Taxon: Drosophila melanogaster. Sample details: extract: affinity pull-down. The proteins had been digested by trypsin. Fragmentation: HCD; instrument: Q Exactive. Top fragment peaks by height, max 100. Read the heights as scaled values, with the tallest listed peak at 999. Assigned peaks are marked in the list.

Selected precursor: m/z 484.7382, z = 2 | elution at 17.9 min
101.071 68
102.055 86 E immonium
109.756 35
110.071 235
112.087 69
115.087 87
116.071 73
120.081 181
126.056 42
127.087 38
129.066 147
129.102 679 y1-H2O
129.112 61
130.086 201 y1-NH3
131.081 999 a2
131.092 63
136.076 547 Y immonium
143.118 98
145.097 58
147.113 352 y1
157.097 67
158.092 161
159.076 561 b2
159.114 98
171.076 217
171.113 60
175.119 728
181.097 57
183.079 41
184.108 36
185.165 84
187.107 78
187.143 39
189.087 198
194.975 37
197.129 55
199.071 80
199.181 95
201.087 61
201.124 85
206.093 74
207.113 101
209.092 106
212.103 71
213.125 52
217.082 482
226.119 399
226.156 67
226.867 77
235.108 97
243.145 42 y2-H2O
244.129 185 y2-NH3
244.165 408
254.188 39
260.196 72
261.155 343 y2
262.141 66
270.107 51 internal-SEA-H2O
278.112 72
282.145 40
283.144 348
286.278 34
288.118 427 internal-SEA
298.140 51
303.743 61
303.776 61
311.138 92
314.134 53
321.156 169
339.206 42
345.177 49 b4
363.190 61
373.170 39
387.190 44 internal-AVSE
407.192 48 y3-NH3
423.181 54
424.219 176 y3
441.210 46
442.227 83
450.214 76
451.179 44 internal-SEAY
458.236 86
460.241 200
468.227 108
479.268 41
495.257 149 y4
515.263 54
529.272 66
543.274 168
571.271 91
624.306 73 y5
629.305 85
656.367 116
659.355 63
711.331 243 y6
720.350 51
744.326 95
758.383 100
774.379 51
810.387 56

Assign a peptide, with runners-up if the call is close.
SAVSEAYNK (confidence 99%)

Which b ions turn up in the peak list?
b2 and b4.

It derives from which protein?
SD01848p (CPT2, Q8MQY1), residues 460 to 468.

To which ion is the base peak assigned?
That's a2 at m/z 131.081, in other words the first 2 residues (SA), charge 1+, minus CO.

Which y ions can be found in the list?
y1, y2, y3, y4, y5 and y6.